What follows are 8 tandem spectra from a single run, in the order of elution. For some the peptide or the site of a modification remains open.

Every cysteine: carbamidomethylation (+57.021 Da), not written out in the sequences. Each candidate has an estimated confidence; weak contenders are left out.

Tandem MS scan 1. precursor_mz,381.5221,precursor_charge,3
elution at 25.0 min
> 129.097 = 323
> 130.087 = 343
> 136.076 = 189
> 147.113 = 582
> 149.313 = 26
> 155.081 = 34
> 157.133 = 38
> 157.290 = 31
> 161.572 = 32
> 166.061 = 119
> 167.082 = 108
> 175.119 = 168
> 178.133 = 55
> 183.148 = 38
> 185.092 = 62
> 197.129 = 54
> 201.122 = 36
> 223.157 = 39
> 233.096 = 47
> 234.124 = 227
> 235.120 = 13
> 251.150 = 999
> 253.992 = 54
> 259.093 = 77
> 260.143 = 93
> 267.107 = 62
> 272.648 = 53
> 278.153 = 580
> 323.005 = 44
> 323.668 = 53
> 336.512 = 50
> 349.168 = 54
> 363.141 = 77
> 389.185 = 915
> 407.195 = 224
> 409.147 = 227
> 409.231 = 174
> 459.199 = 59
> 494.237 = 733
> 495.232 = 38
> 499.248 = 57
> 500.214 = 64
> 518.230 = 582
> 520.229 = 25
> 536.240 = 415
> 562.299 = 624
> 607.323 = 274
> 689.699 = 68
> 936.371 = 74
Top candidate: LHENLEEMK
Estimated confidence: 0.98
Assignments: {"y1-NH3": 130.087, "y1": 147.113, "a2": 223.157, "b2": 251.150, "int EE": 259.093, "y2-H2O": 260.143, "int HE": 267.107, "y2": 278.153, "y3-H2O": 389.185, "y3": 407.195, "b4": 494.237, "y4-H2O": 518.230, "y4": 536.240, "b5": 607.323}

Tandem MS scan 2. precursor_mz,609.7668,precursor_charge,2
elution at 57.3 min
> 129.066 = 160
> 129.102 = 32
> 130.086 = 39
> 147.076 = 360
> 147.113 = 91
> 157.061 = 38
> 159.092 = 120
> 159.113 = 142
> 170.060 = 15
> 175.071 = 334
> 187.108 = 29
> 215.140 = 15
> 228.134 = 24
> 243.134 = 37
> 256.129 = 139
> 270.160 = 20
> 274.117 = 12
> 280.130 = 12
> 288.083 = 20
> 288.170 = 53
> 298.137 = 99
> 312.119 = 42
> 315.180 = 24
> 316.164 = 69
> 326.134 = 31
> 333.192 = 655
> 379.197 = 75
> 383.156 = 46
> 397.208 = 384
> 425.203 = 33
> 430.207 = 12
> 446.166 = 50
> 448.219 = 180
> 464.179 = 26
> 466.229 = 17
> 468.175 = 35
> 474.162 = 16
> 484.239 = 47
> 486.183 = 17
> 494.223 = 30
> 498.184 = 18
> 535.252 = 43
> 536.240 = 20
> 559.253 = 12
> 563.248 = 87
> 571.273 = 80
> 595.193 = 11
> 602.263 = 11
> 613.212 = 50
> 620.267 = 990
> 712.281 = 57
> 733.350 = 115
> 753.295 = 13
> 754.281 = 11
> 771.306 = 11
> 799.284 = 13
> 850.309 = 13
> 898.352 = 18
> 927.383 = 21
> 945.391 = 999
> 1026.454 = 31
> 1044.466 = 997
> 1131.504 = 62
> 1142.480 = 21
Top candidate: SSVN[-17.0265]DIGDDWK
Estimated confidence: 0.75
Assignments: {"y1-H2O": 129.102, "y1-NH3": 130.086, "a2": 147.076, "y1": 147.113, "b2-H2O": 157.061, "W immonium": 159.092, "int SV-CO": 159.113, "b2": 175.071, "int SV": 187.108, "b3-H2O": 256.129, "int GDD": 288.083, "int VN[-17.0265]D": 312.119, "y2-H2O": 315.180, "y2-NH3": 316.164, "int N[-17.0265]DI": 326.134, "y2": 333.192, "int N[-17.0265]DIG": 383.156, "int VN[-17.0265]DI": 425.203, "y3-H2O": 430.207, "y3": 448.219, "b5-H2O": 468.175, "int GDDW": 474.162, "b5": 486.183, "y4": 563.248, "y5-H2O": 602.263, "y5": 620.267, "y6": 733.350, "b8-NH3": 754.281, "y8-H2O": 927.383, "y8": 945.391, "y9-H2O": 1026.454, "y9": 1044.466, "y10": 1131.504}

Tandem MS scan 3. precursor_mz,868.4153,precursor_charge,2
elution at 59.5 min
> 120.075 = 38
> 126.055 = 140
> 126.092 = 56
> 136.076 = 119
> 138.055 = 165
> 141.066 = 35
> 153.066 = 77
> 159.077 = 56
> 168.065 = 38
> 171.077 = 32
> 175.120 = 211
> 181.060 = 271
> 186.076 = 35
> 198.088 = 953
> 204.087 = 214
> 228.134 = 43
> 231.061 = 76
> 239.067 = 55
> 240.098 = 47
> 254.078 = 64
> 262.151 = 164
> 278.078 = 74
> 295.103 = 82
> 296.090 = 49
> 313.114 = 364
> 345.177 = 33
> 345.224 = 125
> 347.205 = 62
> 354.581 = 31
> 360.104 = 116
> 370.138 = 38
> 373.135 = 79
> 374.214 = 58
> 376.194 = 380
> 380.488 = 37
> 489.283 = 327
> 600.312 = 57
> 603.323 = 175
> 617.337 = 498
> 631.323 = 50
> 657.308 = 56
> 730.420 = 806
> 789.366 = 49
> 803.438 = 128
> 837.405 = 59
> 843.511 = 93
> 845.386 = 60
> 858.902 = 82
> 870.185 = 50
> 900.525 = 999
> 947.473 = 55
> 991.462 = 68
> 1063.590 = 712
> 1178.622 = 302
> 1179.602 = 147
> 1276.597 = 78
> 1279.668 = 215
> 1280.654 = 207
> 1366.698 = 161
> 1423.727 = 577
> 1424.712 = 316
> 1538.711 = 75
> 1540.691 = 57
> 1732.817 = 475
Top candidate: NT[-18.0106]DGSTDYGILQINSR
Estimated confidence: 0.80
Other candidates: NTD[-18.0106]GSTDYGILQINSR (0.05)
Same sequence; the site is what is uncertain.
Assignments, assuming the first: {"Y immonium": 136.076, "y1": 175.120, "b2-NH3": 181.060, "b2": 198.088, "int IN": 228.134, "y2": 262.151, "b3-H2O": 295.103, "b3-NH3": 296.090, "b3": 313.114, "b4": 370.138, "y3": 376.194, "y4": 489.283, "y5-NH3": 600.312, "y5": 617.337, "y6": 730.420, "y7": 843.511, "y8": 900.525, "y9": 1063.590, "y10": 1178.622, "y11": 1279.668, "y12": 1366.698, "y13": 1423.727}

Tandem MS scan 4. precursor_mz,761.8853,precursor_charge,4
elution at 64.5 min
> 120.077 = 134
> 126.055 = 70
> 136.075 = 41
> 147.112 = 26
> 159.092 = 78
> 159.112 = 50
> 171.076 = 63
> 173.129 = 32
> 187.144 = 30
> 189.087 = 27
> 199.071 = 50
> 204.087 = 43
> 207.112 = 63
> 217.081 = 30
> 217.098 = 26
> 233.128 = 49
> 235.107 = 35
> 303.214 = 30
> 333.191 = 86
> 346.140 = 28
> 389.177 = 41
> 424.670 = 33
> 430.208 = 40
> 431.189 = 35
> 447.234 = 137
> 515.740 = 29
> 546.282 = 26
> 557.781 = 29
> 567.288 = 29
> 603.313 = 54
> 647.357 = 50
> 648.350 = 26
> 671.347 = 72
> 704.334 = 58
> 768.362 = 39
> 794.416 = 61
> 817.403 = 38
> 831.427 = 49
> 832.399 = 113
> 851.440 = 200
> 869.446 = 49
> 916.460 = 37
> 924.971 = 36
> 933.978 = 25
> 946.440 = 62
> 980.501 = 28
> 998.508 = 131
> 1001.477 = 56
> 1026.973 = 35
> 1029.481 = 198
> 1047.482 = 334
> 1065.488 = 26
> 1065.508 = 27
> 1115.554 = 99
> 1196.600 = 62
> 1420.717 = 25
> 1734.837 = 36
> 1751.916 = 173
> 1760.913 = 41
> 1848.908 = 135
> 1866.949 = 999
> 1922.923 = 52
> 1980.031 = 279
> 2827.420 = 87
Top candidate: ESPLHGTQNTINK[+43.0058]RTQPTFGFTVNWK
Estimated confidence: 0.40
Assignments: {"y1": 147.112, "W immonium": 159.092, "a2": 189.087, "b2-H2O": 199.071, "b2": 217.081, "y2": 333.191, "y3-NH3": 430.208, "y3": 447.234, "y5": 647.357, "b7-H2O": 704.334, "y6": 794.416, "b8-H2O": 832.399, "y7": 851.440, "b16-NH3^2": 916.460, "b16^2": 924.971, "y15^2": 933.978, "b9-H2O": 946.440, "y8-H2O": 980.501, "y8": 998.508, "b10-H2O": 1047.482, "b10": 1065.488, "y10": 1196.600, "b16": 1848.908, "y15": 1866.949, "y16": 1980.031}

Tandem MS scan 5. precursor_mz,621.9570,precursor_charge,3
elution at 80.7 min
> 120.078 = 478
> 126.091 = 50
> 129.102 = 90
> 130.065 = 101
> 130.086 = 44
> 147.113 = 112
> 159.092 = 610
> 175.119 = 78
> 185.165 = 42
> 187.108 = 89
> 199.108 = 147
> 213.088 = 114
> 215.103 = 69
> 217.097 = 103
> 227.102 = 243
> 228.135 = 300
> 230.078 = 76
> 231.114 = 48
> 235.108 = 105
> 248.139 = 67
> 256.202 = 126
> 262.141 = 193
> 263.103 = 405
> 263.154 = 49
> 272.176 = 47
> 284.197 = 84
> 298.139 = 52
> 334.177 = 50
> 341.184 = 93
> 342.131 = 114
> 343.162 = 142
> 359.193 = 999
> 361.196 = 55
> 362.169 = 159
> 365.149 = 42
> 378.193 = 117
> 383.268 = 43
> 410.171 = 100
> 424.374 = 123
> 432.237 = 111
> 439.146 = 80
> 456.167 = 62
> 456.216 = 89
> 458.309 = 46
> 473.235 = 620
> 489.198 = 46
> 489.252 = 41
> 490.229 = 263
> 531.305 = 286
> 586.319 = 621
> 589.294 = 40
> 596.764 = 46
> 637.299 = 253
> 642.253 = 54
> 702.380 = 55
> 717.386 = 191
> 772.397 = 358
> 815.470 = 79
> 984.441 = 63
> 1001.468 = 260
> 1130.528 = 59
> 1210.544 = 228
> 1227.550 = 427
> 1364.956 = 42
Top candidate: FDVQFPENN[+0.9840]WINPDK
Estimated confidence: 0.55
Other candidates: FDVQFPEN[+0.9840]NWINPDK (0.40)
Same sequence; the site is what is uncertain.
Assignments, assuming the first: {"y1-H2O": 129.102, "y1-NH3": 130.086, "y1": 147.113, "W immonium": 159.092, "int DV-CO": 187.108, "int PE-CO": 199.108, "int PD": 213.088, "int DV": 215.103, "int PE": 227.102, "int VQ": 228.135, "int NN[+0.9840]": 230.078, "a2": 235.108, "y2": 262.141, "b2": 263.103, "a3": 334.177, "y3-H2O": 341.184, "int DVQ": 343.162, "y3": 359.193, "b3": 362.169, "y6-NH3^2": 378.193, "y4": 473.235, "b4": 490.229, "y5": 586.319, "b5": 637.299, "int PENN[+0.9840]W": 642.253, "y6": 772.397, "y8-NH3": 984.441, "y8": 1001.468, "y10-NH3": 1210.544}

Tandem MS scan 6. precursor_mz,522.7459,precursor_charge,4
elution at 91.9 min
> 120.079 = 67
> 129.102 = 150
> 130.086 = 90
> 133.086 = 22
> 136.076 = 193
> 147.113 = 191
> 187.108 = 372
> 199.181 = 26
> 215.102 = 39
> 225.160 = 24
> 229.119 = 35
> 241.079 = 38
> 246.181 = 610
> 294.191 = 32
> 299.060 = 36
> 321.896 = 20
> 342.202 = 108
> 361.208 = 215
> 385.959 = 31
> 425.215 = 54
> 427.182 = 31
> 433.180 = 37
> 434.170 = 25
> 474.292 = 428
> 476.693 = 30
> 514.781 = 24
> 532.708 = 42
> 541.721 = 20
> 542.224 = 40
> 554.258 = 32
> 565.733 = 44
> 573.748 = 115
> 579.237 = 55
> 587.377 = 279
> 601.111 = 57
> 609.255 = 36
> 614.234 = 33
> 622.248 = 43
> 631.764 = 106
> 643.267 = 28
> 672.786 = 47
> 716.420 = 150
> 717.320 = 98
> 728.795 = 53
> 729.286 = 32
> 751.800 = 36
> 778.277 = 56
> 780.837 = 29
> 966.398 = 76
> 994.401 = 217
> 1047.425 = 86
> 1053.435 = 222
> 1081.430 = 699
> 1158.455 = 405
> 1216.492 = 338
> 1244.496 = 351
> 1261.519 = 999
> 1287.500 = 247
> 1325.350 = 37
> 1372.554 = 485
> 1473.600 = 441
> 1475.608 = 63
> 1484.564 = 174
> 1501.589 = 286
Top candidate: DVMQQQLAEYQELLDVK, carrying a calcium ion in place of two protons (+37.947 Da) at an undetermined site
Estimated confidence: 0.90
Assignments: {"y1-H2O": 129.102, "y1-NH3": 130.086, "Y immonium": 136.076, "y1": 147.113, "a2": 187.108, "b2": 215.102, "int LD": 229.119, "y2": 246.181, "y5^2": 294.191, "int LLD": 342.202, "y3": 361.208, "y4": 474.292, "y5": 587.377, "y6": 716.420, "a9": 1053.435, "b9": 1081.430, "a10": 1216.492, "b10": 1244.496, "b11": 1372.554, "a12": 1473.600, "b12-NH3": 1484.564, "b12": 1501.589}

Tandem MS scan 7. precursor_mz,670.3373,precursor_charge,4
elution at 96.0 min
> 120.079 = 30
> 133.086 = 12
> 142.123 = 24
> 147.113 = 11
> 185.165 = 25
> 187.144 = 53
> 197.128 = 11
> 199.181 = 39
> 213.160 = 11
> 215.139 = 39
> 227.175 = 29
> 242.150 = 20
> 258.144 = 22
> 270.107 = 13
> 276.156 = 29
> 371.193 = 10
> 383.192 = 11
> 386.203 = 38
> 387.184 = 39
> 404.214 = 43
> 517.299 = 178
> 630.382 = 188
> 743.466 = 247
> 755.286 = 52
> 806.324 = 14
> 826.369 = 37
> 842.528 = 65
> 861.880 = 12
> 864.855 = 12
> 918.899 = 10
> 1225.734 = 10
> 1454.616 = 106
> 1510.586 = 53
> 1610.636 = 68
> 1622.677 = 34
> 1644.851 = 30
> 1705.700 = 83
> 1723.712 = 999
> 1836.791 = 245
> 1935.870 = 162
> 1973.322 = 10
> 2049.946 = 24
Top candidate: ITFTGEADQAPGVEPGDIVLLLQEK with a calcium ion in place of two protons (+37.947 Da); the site is not settled
Estimated confidence: 0.40
Assignments: {"F immonium": 120.079, "y1": 147.113, "int IV-CO": 185.165, "a2": 187.144, "b2-H2O": 197.128, "int LL-CO": 199.181, "int IV": 213.160, "b2": 215.139, "int LL": 227.175, "int LQ": 242.150, "y2-H2O": 258.144, "int PGD": 270.107, "y2": 276.156, "int LQE": 371.193, "int PGDI": 383.192, "y3-H2O": 386.203, "y3-NH3": 387.184, "y3": 404.214, "y4": 517.299, "y5": 630.382, "y6": 743.466, "y7": 842.528, "b14": 1454.616, "y15": 1644.851, "b17-H2O": 1705.700, "b17": 1723.712, "b18": 1836.791, "b19": 1935.870}

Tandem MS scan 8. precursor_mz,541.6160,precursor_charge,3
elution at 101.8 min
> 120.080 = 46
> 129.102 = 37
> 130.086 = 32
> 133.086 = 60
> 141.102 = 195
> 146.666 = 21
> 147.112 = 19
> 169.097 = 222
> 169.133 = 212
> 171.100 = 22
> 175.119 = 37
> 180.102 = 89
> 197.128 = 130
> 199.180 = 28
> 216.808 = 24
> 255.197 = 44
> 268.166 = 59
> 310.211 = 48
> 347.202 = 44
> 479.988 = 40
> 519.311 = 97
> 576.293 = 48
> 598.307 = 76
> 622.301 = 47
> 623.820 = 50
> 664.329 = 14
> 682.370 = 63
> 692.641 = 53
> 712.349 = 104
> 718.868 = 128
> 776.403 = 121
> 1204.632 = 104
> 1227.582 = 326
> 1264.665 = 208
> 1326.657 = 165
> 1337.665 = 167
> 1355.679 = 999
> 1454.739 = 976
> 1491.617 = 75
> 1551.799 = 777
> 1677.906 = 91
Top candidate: none found

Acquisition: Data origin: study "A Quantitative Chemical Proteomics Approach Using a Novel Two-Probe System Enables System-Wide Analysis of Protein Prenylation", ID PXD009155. Species listed for the study: Homo sapiens and Mus musculus. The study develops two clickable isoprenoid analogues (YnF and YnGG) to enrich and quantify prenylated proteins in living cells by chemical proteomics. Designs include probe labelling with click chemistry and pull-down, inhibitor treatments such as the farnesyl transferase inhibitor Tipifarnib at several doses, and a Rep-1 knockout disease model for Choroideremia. Digestion protease: trypsin. The instrument used was Q Exactive.